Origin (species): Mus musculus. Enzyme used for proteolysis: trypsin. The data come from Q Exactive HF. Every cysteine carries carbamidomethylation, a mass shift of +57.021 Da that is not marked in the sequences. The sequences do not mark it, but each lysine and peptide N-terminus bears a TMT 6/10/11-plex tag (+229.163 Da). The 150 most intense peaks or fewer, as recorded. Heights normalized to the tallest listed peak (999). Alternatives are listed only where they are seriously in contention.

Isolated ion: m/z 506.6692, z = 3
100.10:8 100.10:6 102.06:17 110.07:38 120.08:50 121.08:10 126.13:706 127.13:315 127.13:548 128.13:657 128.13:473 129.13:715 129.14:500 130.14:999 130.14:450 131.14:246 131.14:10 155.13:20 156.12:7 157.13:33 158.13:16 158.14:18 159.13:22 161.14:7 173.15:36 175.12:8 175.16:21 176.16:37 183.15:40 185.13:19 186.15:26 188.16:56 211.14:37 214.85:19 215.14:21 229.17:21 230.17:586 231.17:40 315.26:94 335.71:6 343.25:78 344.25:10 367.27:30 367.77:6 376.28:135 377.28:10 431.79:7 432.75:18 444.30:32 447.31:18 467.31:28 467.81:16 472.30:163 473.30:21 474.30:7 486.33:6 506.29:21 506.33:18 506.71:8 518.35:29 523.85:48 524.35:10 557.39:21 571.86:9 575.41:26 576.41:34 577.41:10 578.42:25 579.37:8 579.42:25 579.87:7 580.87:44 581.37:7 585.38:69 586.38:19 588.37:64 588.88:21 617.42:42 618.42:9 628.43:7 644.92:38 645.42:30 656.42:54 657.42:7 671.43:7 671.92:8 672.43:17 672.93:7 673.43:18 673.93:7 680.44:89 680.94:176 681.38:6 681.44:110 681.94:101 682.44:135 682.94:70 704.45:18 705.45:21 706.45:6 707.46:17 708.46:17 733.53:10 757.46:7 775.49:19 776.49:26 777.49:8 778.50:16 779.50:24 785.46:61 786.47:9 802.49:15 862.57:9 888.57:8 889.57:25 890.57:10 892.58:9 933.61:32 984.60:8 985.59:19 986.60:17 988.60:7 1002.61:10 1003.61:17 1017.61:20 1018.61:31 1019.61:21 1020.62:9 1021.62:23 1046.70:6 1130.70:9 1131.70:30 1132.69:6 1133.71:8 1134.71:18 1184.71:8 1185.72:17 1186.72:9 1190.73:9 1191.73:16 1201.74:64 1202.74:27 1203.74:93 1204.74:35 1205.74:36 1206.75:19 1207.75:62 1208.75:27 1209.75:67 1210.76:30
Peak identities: 376.28 y1 +K | 733.53 y2 +K | 367.27 y2²⁺ | 862.57 y3 +E | 431.79 y3²⁺ | 933.61 y4 +A | 467.31 y4²⁺ | 1046.70 y5 +L | 523.85 y5²⁺ | 588.37 y6²⁺ +E | 343.25 b1 +L | 472.30 b2 +E | 585.38 b3 +L | 656.42 b4 +A | 785.46 b5 +E | 571.86 b6²⁺ +K | 579.37 y6-H2O²⁺ | 315.26 a1 | 444.30 a2 | 557.39 a3 | 628.43 a4 | 757.46 a5 | 671.43 int LAEK | 102.06 Imm-E | 230.17 cleaved tag | 126.13 reporter ion | 127.13 reporter ion | 127.13 reporter ion | 128.13 reporter ion | 128.13 reporter ion | 129.13 reporter ion | 129.14 reporter ion | 130.14 reporter ion | 130.14 reporter ion | 131.14 reporter ion | 131.14 reporter ion | 231.17 cleaved tag 13C | 344.25 b1 13C | 367.77 y2²⁺ 13C | 377.28 y1 13C | 467.81 y4²⁺ 13C | 473.30 b2 13C | 474.30 b2 13C2 | 524.35 y5²⁺ 13C | 579.87 y6-H2O²⁺ 13C | 586.38 b3 13C | 588.88 y6²⁺ 13C | 657.42 b4 13C | 786.47 b5 13C
Sequences that fit:
1. LELAEKK	tentative, 50%
2. LEIAEKK	tentative, 50%
The sequence fits with Ile and with Leu.
Neutral mass: 1516.986 Da